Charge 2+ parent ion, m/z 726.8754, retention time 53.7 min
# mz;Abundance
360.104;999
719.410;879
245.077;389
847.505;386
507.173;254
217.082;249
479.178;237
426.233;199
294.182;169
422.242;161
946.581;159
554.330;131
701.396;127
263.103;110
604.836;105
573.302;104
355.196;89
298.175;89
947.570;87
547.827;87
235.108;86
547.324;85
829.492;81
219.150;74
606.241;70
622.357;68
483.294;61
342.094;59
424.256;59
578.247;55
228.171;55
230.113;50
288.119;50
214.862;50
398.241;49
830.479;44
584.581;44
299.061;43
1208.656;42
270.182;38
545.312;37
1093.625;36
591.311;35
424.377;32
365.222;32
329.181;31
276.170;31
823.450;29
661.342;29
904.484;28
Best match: DEDFVKPK[Lactyl]GAFK
ID confidence: likely, 75%
Could also be: none
Neutral mass: 1451.736 Da
Peaks accounted for:
217.082	a(2)
228.171	int(VK)
235.108	int(DF-CO)
245.077	b(2)
263.103	int(DF)
270.182	int(PK[Lactyl]-CO)
276.170	y(2)-H2O
294.182	y(2)
298.175	int(PK[Lactyl])
329.181	int(K[Lactyl]GA)
342.094	b(3)-H2O
355.196	int(PK[Lactyl]G)
360.104	b(3)
365.222	y(3)
422.242	y(4)
424.256	y(7)^2+
426.233	int(PK[Lactyl]GA)
479.178	a(4)
483.294	int(KPK[Lactyl]G)
507.173	b(4)
547.324	y(9)^2+
547.827	y(9)^2+ iso1
573.302	int(PK[Lactyl]GAF)
578.247	a(5)
604.836	y(10)^2+
606.241	b(5)
622.357	y(5)
719.410	y(6)
830.479	y(7)-NH3
847.505	y(7)
946.581	y(8)

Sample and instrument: The origin of the sample is Homo sapiens. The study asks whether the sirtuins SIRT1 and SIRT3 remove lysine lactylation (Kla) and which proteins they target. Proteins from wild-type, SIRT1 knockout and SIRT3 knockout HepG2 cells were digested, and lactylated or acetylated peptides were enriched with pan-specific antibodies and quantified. Conditions of this sample: strain: HepG2; material: cells; health: hepatoblastoma; genotype: SIRT1 knockout; extract: lysine lactylation peptide enrichment (pan anti-Kla). The peptides result from digestion with trypsin. The spectra come from Q Exactive HF, and fragmentation was by HCD.